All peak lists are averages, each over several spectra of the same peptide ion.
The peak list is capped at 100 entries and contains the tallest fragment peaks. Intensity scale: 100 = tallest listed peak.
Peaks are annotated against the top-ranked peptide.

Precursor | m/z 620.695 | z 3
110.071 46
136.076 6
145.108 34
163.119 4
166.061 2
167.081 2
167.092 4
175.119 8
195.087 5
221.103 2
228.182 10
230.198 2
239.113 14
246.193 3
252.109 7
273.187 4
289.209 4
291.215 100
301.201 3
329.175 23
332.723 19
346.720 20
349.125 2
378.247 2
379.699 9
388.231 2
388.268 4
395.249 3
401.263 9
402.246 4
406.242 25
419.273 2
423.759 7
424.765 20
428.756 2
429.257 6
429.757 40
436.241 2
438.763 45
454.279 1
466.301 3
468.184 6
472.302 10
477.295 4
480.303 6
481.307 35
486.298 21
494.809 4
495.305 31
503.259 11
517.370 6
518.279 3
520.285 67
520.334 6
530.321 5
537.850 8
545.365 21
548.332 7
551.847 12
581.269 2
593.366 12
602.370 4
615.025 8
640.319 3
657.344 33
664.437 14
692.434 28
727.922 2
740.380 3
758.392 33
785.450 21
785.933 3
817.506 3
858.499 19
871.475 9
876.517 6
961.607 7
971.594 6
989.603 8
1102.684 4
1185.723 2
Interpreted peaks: 291.215 is y_1, 406.242 is y_2, 520.285 is y_3, 657.344 is y_4, 329.175 is y_4++, 758.392 is y_5, 379.699 is y_5++, 871.475 is y_6, 436.241 is y_6++, 545.365 is b_3, 273.187 is b_3++, 692.434 is b_4, 346.720 is b_4++, 395.249 is b_5++, 876.517 is b_6, 438.763 is b_6++, 989.603 is b_7, 495.305 is b_7++, 1102.684 is b_8, 551.847 is b_8++, 602.370 is b_9++, 727.922 is b_11++, 388.231 is y_2-H2O, 503.259 is y_3-NH3, 640.319 is y_4-NH3, 740.380 is y_5-H2O, 429.757 is b_6-H2O++, 971.594 is b_7-H2O, 486.298 is b_7-H2O++, 1185.723 is b_9-H2O, 593.366 is b_9-H2O++, 517.370 is a_3, 664.437 is a_4, 961.607 is a_7, 615.025 is p-NH3+++, 221.103 is TH-H2O internal, 239.113 is TH internal, 252.109 is HN internal, 468.184 is THND internal, 477.295 is GK(itraq4)F internal, 110.071 is immonium H, 145.108 is cleaved tag
Peptide candidates: {"(itraq4)-AGK(itraq4)FPSLITHNDK(itraq4)": "high"}
Mods: an iTRAQ 4-plex tag on the N-terminus, an iTRAQ 4-plex tag on K3 and an iTRAQ 4-plex tag on K13 | Molecular formula: C76[13C]9H138N21[15N]3O22 | Calculated monoisotopic mass: 1859.0631 Da | Share of listed intensity explained: 73%

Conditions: Sample: Plasmodium falciparum. Peptide fragmentation: HCD.